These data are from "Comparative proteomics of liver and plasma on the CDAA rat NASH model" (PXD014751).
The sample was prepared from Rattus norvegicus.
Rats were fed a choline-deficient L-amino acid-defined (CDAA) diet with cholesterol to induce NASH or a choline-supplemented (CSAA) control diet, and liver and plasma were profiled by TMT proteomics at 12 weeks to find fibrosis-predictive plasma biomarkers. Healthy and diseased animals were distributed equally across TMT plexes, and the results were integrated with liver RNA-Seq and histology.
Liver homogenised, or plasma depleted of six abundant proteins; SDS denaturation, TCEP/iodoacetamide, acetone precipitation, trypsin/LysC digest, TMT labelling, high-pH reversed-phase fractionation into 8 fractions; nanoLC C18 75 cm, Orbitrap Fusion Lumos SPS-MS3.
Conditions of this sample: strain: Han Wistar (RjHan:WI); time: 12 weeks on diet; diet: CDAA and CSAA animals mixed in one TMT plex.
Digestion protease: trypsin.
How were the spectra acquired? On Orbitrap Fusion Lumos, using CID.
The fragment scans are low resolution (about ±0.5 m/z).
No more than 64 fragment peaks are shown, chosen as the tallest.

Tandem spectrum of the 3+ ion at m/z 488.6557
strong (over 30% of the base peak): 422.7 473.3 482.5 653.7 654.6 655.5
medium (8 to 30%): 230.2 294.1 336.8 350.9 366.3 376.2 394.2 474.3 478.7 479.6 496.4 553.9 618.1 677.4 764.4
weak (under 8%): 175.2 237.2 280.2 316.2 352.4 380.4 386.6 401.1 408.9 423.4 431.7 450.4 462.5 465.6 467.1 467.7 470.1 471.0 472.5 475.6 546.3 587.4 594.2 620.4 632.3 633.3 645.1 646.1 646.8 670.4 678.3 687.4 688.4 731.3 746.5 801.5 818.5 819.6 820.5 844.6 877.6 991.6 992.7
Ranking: {"[+229.1629]-K[+229.1629]IFSGPK[+229.1629]": "45%", "[+229.1629]-K[+229.1629]LFSGPK[+229.1629]": "45%"}
I/L variants: identical fragment masses.
Observed mass: 1462.945 Da
Assigned peaks, taking the likeliest candidate: {"294.1": "b1^2+", "350.9": "b2^2+", "376.2": "y1", "473.3": "y2", "474.3": "y2 isotope", "482.5": "prec-18^3+", "496.4": "b5^2+", "587.4": "b1", "764.4": "y5", "819.6": "a3", "877.6": "y6", "991.6": "b5", "992.7": "b5 isotope"}